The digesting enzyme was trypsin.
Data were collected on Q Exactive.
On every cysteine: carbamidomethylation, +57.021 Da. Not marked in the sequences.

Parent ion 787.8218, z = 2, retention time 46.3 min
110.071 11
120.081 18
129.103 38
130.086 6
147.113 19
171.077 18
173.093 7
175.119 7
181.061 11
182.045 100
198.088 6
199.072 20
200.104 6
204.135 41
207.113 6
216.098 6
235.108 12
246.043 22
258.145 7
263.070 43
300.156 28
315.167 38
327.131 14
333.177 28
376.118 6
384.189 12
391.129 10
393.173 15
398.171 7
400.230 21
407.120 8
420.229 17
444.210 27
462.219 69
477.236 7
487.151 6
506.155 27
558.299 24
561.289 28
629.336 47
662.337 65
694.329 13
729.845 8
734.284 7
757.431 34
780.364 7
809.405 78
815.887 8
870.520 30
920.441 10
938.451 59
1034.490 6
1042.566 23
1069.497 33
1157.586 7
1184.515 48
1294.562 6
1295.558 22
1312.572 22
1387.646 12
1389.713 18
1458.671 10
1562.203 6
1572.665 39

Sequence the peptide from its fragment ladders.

Neutral mass 1573.629 Da (precursor m/z 787.8218, 2+).

The y series is read from the C-terminus and starts from water plus a proton (19.018):
y1 147.113: +128.095 = K
y2 204.135: +57.022 = G
y3 333.177: +129.042 = E
y4 462.219: +129.042 = E
y5 561.289: +99.070 = V
y6 662.337: +101.048 = T
y7 809.405: +147.068 = F
y8 938.451: +129.046 = E
y9 1069.497: +131.046 = M
y10 1184.515: +115.018 = D
y11 1312.572: +128.057 = Q
From the last y ion to the whole peptide (MH+): 262.06 = a gap consistent with D + M(+15.99), or M + M

We read the b series from the N-terminus, starting from a proton (1.007):
b2 263.070: +262.063 = a gap consistent with D + M(+15.99), or M + M
b3 391.129: +128.059 = Q
b4 506.155: +115.026 = D

Result: [262.063]QDMEFTVEEGK, incomplete where a mass is shown.

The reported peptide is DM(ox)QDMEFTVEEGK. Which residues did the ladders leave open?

The gap of 262.063 is DM(ox), calculated 262.062.
The peptide's calculated mass is 1573.628 Da.

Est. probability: 99%
Labelled peaks: imm(F) (120.081), y1-H2O (129.103), y1-NH3 (130.086), y1 (147.113), b2-CH4SO (199.072), y2 (204.135), b2 (263.070), y3-H2O (315.167), b3-CH4SO (327.131), y3 (333.177), internal-DME (376.118), b3 (391.129), y4-H2O (444.210), y4 (462.219), internal-EFTV (477.236), b4 (506.155), y5 (561.289), y6 (662.337), y7 (809.405), y8-H2O (920.441), y8 (938.451), y9 (1069.497), y10 (1184.515), y11-H2O (1294.562), y11-NH3 (1295.558), y11 (1312.572)
Further peaks fit a co-eluting peptide: ADIAQSFATADDDGDIKAGTPAGR [z=3] - y1 (175.119), b3 (300.156), y4 (400.230), y6 (558.299), y7 (629.336), y8 (757.431), y9 (870.520), y11 (1042.566), y12 (1157.586), y14 (1387.646)